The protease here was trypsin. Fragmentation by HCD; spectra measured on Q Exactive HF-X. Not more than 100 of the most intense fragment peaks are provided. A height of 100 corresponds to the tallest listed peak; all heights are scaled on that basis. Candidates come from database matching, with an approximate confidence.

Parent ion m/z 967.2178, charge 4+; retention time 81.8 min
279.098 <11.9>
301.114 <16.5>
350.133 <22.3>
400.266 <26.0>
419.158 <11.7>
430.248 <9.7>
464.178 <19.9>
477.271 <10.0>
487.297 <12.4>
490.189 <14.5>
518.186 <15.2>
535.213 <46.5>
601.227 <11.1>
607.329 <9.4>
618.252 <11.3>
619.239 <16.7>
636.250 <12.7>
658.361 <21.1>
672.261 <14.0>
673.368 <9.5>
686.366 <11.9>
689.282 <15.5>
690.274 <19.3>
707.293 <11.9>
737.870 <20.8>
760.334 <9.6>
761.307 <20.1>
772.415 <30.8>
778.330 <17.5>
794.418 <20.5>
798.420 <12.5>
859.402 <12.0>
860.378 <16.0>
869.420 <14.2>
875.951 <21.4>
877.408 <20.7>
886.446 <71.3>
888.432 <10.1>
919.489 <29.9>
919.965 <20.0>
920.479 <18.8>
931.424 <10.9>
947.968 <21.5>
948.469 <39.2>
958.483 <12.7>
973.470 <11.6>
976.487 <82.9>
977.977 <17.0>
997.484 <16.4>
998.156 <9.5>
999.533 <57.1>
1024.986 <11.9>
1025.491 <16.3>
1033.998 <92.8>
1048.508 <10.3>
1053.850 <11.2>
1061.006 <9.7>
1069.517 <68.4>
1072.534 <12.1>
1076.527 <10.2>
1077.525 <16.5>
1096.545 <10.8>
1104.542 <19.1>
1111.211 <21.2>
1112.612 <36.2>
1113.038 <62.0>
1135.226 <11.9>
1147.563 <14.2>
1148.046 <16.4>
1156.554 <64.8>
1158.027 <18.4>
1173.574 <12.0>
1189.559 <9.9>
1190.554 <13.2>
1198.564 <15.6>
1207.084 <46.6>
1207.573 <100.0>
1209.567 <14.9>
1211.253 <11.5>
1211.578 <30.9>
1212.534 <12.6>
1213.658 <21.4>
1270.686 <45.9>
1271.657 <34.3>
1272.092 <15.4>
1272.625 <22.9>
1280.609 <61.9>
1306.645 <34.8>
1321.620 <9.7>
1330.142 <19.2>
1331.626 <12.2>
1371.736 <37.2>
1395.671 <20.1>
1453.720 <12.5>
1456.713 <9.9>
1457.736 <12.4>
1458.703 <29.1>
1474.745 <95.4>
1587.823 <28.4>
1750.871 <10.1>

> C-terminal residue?
That is arginine (R).

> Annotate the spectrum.
y3 +PKR at 400.266; y4 +S at 487.297; y6 +GN at 658.361; y7 +N at 772.415; y8 +N at 886.446; y9 +L at 999.533; y10 +L at 1112.612; y11 +T at 1213.658; y11++ at 607.329; y12 +G at 1270.686; y13 +T at 1371.736; y13++ at 686.366; y14 +C at 1474.745; y14++ at 737.870; y15 +I at 1587.823; y15++ at 794.418; y16 +Y at 1750.871; y16++ at 875.951; y18++ +GS at 947.968; y19++ +G at 976.487; y20++ +D at 1033.998; y21++ +A at 1069.517; y22++ +S at 1113.038; y23++ +S at 1156.554; y24++ +T at 1207.084; y25++ +F at 1280.609; y26++ +V at 1330.142; y27++ +M at 1395.671; y28+++ +K at 973.470; y31+++ +AVA at 1053.850; y32+++ +A at 1077.525; y33+++ +T at 1111.211; y36+++ +DNA at 1211.253; b3 +AYD at 350.133; b4 +N at 464.178; b5 +A at 535.213; b6 +T at 636.250; b7 +A at 707.293; b8 +A at 778.330; b9 +V at 877.408; b11 +AK at 1076.527; b12 +M at 1207.573; b13 +V at 1306.645; b14 +F at 1453.720; y8-NH3 at 869.420; y14-H2O at 1456.713; y14-NH3 at 1457.736; y20-H2O++ at 1024.986; y20-NH3++ at 1025.491; y21-NH3++ at 1061.006; y22-NH3++ at 1104.542; y23-H2O++ at 1147.563; y23-NH3++ at 1148.046; y24-NH3++ at 1198.564; y25-NH3++ at 1272.092; y26-NH3++ at 1321.620; b5-NH3 at 518.186; b6-H2O at 618.252; b6-NH3 at 619.239; b7-H2O at 689.282; b7-NH3 at 690.274; b8-H2O at 760.334; b8-NH3 at 761.307; b9-H2O at 859.402; b9-NH3 at 860.378; b10-NH3 at 931.424; b12-H2O at 1189.559; b12-NH3 at 1190.554; int. YD at 279.098; int. DNA at 301.114; int. VAKM at 430.248; y18++ iso1 at 948.469; y36+++ iso1 at 1211.578

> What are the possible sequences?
{"AYDNATAAVAKMVFTSSADGGSYICTGTLLNNGNSPKR": "high, 99%"}

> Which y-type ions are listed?
y3, y4, y6, y7, y8, y9, y10, y11, y12, y13, y14, y15, y16, y18, y19, y20, y21, y22, y23, y24, y25, y26, y27, y28, y31, y32, y33 and y36.

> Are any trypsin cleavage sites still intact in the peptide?
Cleavage was missed after K11 and K37, for a total of 2.

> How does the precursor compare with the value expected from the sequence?
That is an error of +0.3 ppm, since the calculated m/z is 967.2175.

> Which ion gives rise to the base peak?
The peak at m/z 1207.573 belongs to b12, i.e. the first 12 residues (AYDNATAAVAKM), charge 1+.